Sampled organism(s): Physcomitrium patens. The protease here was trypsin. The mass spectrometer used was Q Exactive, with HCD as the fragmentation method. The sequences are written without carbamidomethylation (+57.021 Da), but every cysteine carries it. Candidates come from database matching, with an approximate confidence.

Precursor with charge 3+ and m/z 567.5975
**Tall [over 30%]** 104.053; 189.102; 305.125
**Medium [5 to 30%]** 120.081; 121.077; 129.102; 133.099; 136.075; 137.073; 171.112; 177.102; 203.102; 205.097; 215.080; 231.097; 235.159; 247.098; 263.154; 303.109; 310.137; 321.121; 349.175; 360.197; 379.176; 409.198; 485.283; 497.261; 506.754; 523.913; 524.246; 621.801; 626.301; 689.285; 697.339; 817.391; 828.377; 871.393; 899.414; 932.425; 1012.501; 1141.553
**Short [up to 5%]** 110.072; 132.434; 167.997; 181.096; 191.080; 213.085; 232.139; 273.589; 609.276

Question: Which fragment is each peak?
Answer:
232.139	y2
360.197	y3
497.261	y4
626.301	y5
697.339	y6
349.175	y6^2
828.377	y7
899.414	y8
1012.501	y9
506.754	y9^2
1141.553	y10
621.801	y11^2
523.913	y14^3
689.285	b6
609.276	y5-NH3
104.053	imm. M
110.072	imm. H
524.246	y14^3+i

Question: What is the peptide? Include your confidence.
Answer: MPTETELAMAEHQGR
Match confidence: very high